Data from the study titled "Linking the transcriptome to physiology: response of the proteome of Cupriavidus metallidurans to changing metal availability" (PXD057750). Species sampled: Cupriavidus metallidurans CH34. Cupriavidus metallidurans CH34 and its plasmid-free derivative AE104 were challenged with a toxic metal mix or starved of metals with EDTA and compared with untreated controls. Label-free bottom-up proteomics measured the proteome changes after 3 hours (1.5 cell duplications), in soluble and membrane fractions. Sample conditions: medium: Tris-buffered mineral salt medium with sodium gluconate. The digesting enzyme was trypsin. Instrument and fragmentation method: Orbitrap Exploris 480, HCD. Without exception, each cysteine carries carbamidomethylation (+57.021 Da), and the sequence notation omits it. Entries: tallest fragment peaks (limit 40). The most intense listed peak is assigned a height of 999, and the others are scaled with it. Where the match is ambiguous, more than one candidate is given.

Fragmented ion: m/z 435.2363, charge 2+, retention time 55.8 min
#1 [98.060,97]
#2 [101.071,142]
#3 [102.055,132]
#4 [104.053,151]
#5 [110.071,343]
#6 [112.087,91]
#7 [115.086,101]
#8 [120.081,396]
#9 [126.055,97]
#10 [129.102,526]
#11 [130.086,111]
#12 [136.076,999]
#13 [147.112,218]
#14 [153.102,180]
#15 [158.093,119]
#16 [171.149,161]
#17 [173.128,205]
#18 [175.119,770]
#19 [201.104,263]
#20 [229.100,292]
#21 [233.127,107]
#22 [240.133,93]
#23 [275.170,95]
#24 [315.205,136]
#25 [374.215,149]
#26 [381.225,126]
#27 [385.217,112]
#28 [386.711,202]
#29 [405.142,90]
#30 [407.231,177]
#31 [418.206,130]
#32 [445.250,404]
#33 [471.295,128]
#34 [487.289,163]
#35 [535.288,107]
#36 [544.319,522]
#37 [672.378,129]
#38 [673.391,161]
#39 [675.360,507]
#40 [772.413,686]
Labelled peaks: 175.12: y1+, 374.22: y4+, 445.25: y5+, 544.32: y6+, 675.36: y7+, 772.41: y8+, 386.71: y8++, 158.09: y1-NH3+, 104.05: imm M, 112.09: imm R-NH3
Peptide: PPMVAGAAR
Confidence: 99%
Modifications: none; Formula: C37H64N12O10S; Calculated mass: 868.4589 Da; Mass error: -1.0 ppm; Explained intensity: 37%; Backbone bonds with an ion: 6 of 8; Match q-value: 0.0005; Measured neutral mass: 868.458 Da; Termini: one end was not made by the enzyme; Order taken from the database: G6-A8